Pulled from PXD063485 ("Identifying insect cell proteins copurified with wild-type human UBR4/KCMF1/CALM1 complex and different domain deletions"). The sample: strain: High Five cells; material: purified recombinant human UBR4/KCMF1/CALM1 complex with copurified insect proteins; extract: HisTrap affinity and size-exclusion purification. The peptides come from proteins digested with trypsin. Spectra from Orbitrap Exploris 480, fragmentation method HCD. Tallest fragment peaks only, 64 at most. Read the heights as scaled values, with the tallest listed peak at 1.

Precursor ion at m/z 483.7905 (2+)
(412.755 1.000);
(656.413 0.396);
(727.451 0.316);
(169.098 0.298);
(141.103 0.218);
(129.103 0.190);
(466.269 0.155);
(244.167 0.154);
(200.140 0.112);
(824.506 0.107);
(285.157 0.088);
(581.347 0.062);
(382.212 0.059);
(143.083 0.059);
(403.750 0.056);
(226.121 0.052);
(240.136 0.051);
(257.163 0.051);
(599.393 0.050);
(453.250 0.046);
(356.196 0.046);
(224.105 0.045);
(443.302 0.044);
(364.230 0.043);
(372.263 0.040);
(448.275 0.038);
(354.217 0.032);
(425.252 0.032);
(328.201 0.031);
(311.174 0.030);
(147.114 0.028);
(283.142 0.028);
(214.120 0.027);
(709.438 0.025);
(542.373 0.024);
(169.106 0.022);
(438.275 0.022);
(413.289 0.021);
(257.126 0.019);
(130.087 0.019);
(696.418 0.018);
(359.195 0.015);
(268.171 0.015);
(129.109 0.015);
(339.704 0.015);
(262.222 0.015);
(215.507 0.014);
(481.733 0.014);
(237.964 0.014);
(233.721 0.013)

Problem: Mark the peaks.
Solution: {"y1+": 147.11, "y2+": 244.17, "y3+": 372.26, "y4+": 443.30, "y5+": 542.37, "y6+": 599.39, "y7+": 656.41, "y8+": 727.45, "y8++": 364.23, "y9+": 824.51, "y9++": 412.76, "y10++": 448.28, "b2+": 143.08, "b3+": 240.14, "b4+": 311.17, "y1-H2O+": 129.10, "y1-NH3+": 130.09, "AP-CO internal": 141.10, "AP internal": 169.10, "AK internal": 200.14, "GGV internal": 214.12, "PAG internal": 226.12, "PAGG internal": 283.14, "AGGV internal": 285.16, "PAGGV internal": 382.21, "PAGGVA internal": 453.25}

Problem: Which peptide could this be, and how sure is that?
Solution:
#1 AAPAGGVAKPK: 99%

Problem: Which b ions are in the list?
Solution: b2, b3 and b4.

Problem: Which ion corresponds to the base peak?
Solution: The peak at m/z 412.755 is y9++: the last 9 residues (PAGGVAKPK), charge 2+.